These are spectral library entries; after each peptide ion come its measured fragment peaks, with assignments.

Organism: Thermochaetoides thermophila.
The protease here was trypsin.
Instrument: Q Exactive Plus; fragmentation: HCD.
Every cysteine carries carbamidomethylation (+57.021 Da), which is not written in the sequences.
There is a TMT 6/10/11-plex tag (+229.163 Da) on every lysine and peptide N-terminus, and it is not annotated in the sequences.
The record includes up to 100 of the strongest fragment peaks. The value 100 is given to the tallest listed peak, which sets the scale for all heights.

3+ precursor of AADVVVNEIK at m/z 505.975
102.055=1 (Imm-E)
136.075=10
171.149=1
173.469=1
175.119=2
185.055=1
197.092=1
197.128=2
199.071=1
214.118=8 (internal VN)
216.097=4 (internal NE-CO)
226.082=5 (internal NE-H2O)
230.170=8 (intact tag)
244.092=9 (internal NE)
248.180=1
298.139=1
301.207=2 (b1+)
312.155=2
326.134=2
329.238=2
343.160=4 (internal VNE)
343.207=2
348.715=2
349.698=1
357.176=1 (internal NEI)
372.244=2 (b2+)
375.272=3
376.275=75 (y1+)
386.259=1
392.741=1
393.212=2
405.224=2
411.223=4
430.285=2
486.267=2
487.271=53 (b3+)
488.356=2
489.359=52 (y2+)
499.343=1
514.284=3
518.308=4
544.328=10
558.344=4 (a4+)
585.336=5
586.339=99 (b4+)
600.391=4 (y3-H2O+)
615.366=11
618.401=21 (y3+)
628.386=2
633.335=7
657.413=7 (a5+)
684.405=4
685.407=100 (b5+)
714.432=1 (y4-H2O+)
715.418=8 (y4-NH3+)
731.443=2
732.444=37 (y4+)
743.413=6
756.480=1 (a6+)
784.476=16 (b6+)
796.398=1
814.487=6 (y5-NH3+)
831.513=8 (y5+)
893.456=2
898.519=4 (b7+)
1027.561=2 (b8+)
Probability correct: 0.99

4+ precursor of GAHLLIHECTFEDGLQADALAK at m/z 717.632
101.071=6 (Imm-Q)
110.071=4 (Imm-H)
120.081=6 (Imm-F)
136.075=4
143.118=3 (internal GL-CO)
171.113=2 (internal GL)
173.470=6
175.119=3
183.076=3
187.071=3 (internal AD)
200.102=3 (internal QA)
207.076=3
230.170=12 (intact tag)
242.150=3 (internal LQ)
248.180=4
258.108=3 (internal ADA)
288.202=8
297.119=5
298.103=5
304.688=3 (b4++)
315.129=9 (internal QAD)
361.231=3 (b5++)
370.140=4
376.275=47 (y1+)
446.308=3
447.312=100 (y2+)
464.276=3 (y7-H2O++)
473.329=5
482.796=3
486.303=4 (b7++)
494.267=3
495.288=7 (b3+)
504.333=2
537.289=3
539.336=7
546.947=3
550.824=10 (b8++)
560.396=46 (y3+)
584.957=5 (b13+++)
588.872=6
598.294=2
603.965=7 (b14+++)
608.372=8 (b4+)
616.840=3
626.322=2
626.657=5
626.852=4
630.839=11 (b9++)
631.433=24 (y4+)
638.406=2
638.908=3
642.376=3
659.350=2
672.358=13 (b10-H2O++)
681.363=13 (b10++)
708.357=3
709.075=2
709.413=4
721.455=16 (b5+)
732.890=3
739.421=2
740.900=7
745.892=7 (b11-H2O++)
746.392=7 (b11-H2O++ iso1)
746.461=25 (y5+)
748.402=3
754.897=13 (b11++)
765.399=4
805.419=3
817.498=19 (y6+)
819.419=19 (b12++)
827.932=3
828.436=5
834.539=23 (b6+)
860.438=3
862.118=13
868.430=4
876.459=3
876.932=24 (b13++)
877.433=30 (b13++ iso1)
887.457=3
891.444=5
896.438=11 (b14-H2O++)
905.442=94 (b14++)
906.141=3
938.983=3
939.483=5
945.551=3 (y7+)
947.989=13
952.982=4 (b15-H2O++)
953.483=6 (b15-H2O++ iso1)
961.985=18 (b15++)
965.520=3
966.519=5
971.597=6 (b7+)
976.348=5
1026.017=4 (b16++)
1089.430=3
1100.645=4 (b8+)
1119.043=2 (b18++)
Probability correct: 0.99

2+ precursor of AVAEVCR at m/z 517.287
110.071=4
112.087=5 (Imm-R-NH3)
115.086=2
116.071=3
133.043=14 (Imm-C(cam))
155.081=2
158.092=9 (y1-NH3+)
173.150=3
173.464=8
173.473=2
175.119=39 (y1+)
175.156=2
184.108=6
186.153=3
188.160=2
203.060=4
212.103=28
227.114=3
230.170=40 (intact tag)
248.181=10
250.118=3
260.106=3
273.212=9 (a1+)
298.122=3
300.155=2 (internal VAE)
301.096=2
301.141=2
301.207=20 (b1+)
315.148=7
318.123=25 (y2-NH3+)
326.116=6
335.149=4 (y2+)
343.143=12
347.695=2
372.281=6 (a2+)
376.276=15
392.222=2
397.153=6
400.275=16 (b2+)
414.181=10
417.192=5 (y3-NH3+)
434.218=25 (y3+)
443.281=3
447.312=2
462.778=2
463.785=11
468.194=2
471.313=19 (b3+)
471.782=21
473.328=4
477.323=17
481.628=4
485.215=3
488.269=2
496.303=7
508.283=5 (precursor-H2O++)
514.320=2
548.360=24
563.261=3 (y4+)
572.360=9 (a4+)
578.390=2
599.353=4
600.355=85 (b4+)
613.397=2
613.734=2
619.398=28
634.297=18 (y5+)
637.073=2
637.414=6
637.748=5
638.080=6
638.414=13
671.429=8 (a5+)
681.413=2 (b5-H2O+)
688.375=2
690.435=32
697.394=2
698.419=3
699.424=49 (b5+)
732.336=2
733.367=26 (y6+)
768.444=4
777.520=3
785.435=2
787.445=3
789.384=2
804.405=22
821.477=6
831.459=6 (a6+)
859.461=12 (b6+)
861.421=8
875.456=3
876.443=55
877.444=80
878.449=100
880.060=3
888.471=3
905.435=2
906.444=4
958.490=2
Probability correct: 0.99

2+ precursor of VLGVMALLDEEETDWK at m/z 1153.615
101.507=1
159.091=2 (Imm-W)
173.149=3
173.466=11
175.156=1
176.159=3
186.152=2
188.159=2
229.166=1
229.185=1
230.170=57 (intact tag)
248.180=1
301.243=26 (a1+)
316.168=1 (internal MAL)
328.235=2
328.254=2
329.238=53 (b1+)
330.269=1
359.174=1 (internal GVMA)
374.118=1 (internal DEE)
376.275=31 (y1+)
398.331=1
414.327=6 (a2+)
442.286=1
442.322=30 (b2+)
454.301=1
471.348=1 (a3+)
472.258=2
472.295=1
499.300=1
499.343=42 (b3+)
544.280=1
545.327=1 (y2-NH3+)
561.351=3
562.354=100 (y2+)
570.416=16 (a4+)
585.344=1
597.413=2
598.411=52 (b4+)
660.357=1 (y3-NH3+)
677.381=13 (y3+)
701.459=4 (a5+)
728.455=2
729.452=40 (b5+)
772.494=4 (a6+)
778.428=20 (y4+)
781.501=1
800.489=49 (b6+)
885.577=4 (a7+)
889.457=2 (y5-H2O+)
907.469=12 (y5+)
913.572=38 (b7+)
998.657=1 (a8+)
1018.503=2 (y6-H2O+)
1026.658=15 (b8+)
1036.514=12 (y6+)
1075.058=2
1131.608=2
1141.682=21 (b9+)
1144.612=7 (precursor-H2O++)
1145.117=15 (precursor-H2O++ iso1)
1147.544=5 (y7-H2O+)
1165.554=21 (y7+)
1262.563=2 (y8-H2O+)
1270.724=6 (b10+)
1280.582=20 (y8+)
1393.664=17 (y9+)
1399.768=5 (b11+)
1488.744=1 (y10-H2O+)
1506.751=11 (y10+)
1528.809=3 (b12+)
1577.790=9 (y11+)
1708.829=4 (y12+)
1744.880=3 (b14+)
1931.404=1
Probability correct: 0.99

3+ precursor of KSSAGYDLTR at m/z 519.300
110.071=2
112.087=2 (Imm-R-NH3)
116.071=2
136.076=3 (Imm-Y)
149.045=2
158.092=6 (y1-NH3+)
159.091=2
167.055=4
173.462=1
173.471=2
175.119=23 (y1+)
230.170=11 (intact tag)
239.095=2
248.181=5
259.140=5 (y2-NH3+)
276.167=2 (y2+)
280.220=6
281.050=2
292.670=2
294.217=4 (b1++)
299.061=16
301.207=2
323.736=2
337.733=3 (b2++)
344.249=2
344.976=3
345.225=1
359.028=2
367.251=4
372.223=1 (y3-NH3+)
376.276=2
381.249=5 (b3++)
389.250=34 (y3+)
402.251=1
402.771=4
406.204=3
415.037=4
416.768=4 (b4++)
434.735=2
436.206=3
445.279=8 (b5++)
466.773=1
473.328=3
477.242=2
486.812=3
498.621=1
504.280=2 (y4+)
504.624=5
507.622=2
509.297=3
512.814=5
513.295=8 (precursor-H2O+++)
526.810=8 (b6++)
535.322=2
548.333=4
565.280=2
575.322=1 (b7-H2O++)
583.823=9
584.324=100 (b7++)
603.404=4
626.867=1
636.393=3
640.306=2
640.367=2
640.867=18 (b8++)
653.796=3
663.866=7
667.341=1 (y5+)
669.384=4
677.393=2
677.896=2
678.386=1
682.387=3 (b9-H2O++)
690.883=3
691.390=11 (b9++)
692.876=3
698.886=2
699.384=15
699.883=46
700.888=49
701.388=76
713.880=1
714.379=2
714.881=2
715.384=2
724.363=6 (y6+)
737.437=1
795.402=5 (y7+)
881.520=1
882.430=3 (y8+)
882.522=3
883.523=5
969.465=8 (y9+)
1009.520=1
1010.516=3
1012.528=3
1013.525=6
1241.632=3
1245.654=2
1247.649=4
Probability correct: 0.99

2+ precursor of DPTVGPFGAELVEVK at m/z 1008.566
101.070=12
110.071=11
112.063=7
112.119=13
112.124=7
115.086=8
120.081=30 (Imm-F)
133.043=13
136.075=8
138.055=9
155.081=8
159.091=10
169.097=10
173.149=7
173.463=30
173.473=16
175.118=24
204.086=7
230.095=11
230.170=91 (intact tag)
248.180=39
258.090=10
315.111=10
317.201=7 (a1+)
343.253=13
345.196=74 (b1+)
376.274=66 (y1+)
402.290=7
430.284=8
473.329=9
475.343=20 (y2+)
489.359=14
515.303=7 (a3+)
531.305=9
543.297=20 (b3+)
543.370=16
560.396=11
583.343=7
604.385=30 (y3+)
614.368=23 (a4+)
618.861=10
631.435=15
632.856=35
642.366=40 (b4+)
672.413=17
696.886=32
699.388=22 (b5+)
703.454=14 (y4+)
744.519=7
772.448=19
775.932=7
789.924=35
793.408=10
800.468=13
816.541=15 (y5+)
836.478=13 (y14++)
840.949=8
854.448=100
873.558=7
901.514=8
913.985=15
914.513=17
927.981=52
936.492=8
943.501=10 (b7+)
944.495=13
945.583=11 (y6+)
963.516=7
978.013=23
992.011=80
999.568=14 (precursor-H2O++)
1000.076=40
1027.541=20
1033.528=7
1041.548=18
1061.545=9
1070.057=40
1073.640=13 (y8+)
1116.636=10
1144.608=7
1156.571=39
1200.615=12 (b10+)
1217.691=14
1269.664=10
1273.647=21
1313.695=7 (b11+)
1317.757=23 (y10+)
1326.679=40
1345.753=7
1374.783=49 (y11+)
1386.724=12
1412.764=9 (b12+)
1425.752=8
1457.773=13
1474.801=9
1528.801=10
1541.812=8 (b13+)
1641.891=9
1671.958=16 (y14+)
1931.874=9
Probability correct: 0.90